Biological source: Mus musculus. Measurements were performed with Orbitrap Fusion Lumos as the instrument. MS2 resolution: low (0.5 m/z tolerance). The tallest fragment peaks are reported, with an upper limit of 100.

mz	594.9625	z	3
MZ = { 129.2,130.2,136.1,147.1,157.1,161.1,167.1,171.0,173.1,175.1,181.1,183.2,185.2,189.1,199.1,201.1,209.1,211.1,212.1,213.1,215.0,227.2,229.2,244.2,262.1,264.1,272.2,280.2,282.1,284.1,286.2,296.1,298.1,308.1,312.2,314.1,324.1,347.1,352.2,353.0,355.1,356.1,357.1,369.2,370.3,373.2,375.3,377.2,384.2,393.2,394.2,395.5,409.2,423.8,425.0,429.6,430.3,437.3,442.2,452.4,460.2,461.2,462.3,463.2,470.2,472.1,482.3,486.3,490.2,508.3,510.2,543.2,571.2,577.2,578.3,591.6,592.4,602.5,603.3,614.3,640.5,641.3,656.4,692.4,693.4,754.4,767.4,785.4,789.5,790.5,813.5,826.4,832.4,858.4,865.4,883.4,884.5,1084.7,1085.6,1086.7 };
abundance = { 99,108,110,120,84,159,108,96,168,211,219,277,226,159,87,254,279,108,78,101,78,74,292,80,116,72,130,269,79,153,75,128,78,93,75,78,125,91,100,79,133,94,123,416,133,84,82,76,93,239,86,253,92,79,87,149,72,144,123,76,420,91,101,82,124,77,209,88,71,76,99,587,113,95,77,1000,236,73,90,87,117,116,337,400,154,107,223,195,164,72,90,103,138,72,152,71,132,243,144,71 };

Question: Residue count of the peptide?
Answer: 16 residues long.

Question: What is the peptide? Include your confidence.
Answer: TSISDPPES(+79.97)PPLLPPR
Probability: 99%

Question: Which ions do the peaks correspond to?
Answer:
m/z 157.1: y1-H2O
m/z 161.1: a2
m/z 171.0: b2-H2O
m/z 175.1: y1
m/z 185.2: y3++
m/z 189.1: b2
m/z 272.2: y2
m/z 298.1: y5++
m/z 352.2: y3-NH3
m/z 369.2: y3
m/z 370.3: y3 isotope
m/z 482.3: y4
m/z 543.2: y9++
m/z 591.6: y11-H3PO4++ or y10++
m/z 602.5: b12-H3PO4++
m/z 640.5: y11++
m/z 692.4: y6
m/z 693.4: y6 isotope
m/z 789.5: y7
m/z 790.5: y7 isotope

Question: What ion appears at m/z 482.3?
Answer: m/z 482.3 = y4; the last 4 residues (LPPR), charge 1+.

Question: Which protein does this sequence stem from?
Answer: Son of sevenless homolog 1 (Sos1, Q62245), residues 1188 to 1203.

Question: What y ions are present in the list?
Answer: y1, y2, y3, y4, y5, y6, y7, y9 and y11.

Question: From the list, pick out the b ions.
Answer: b2.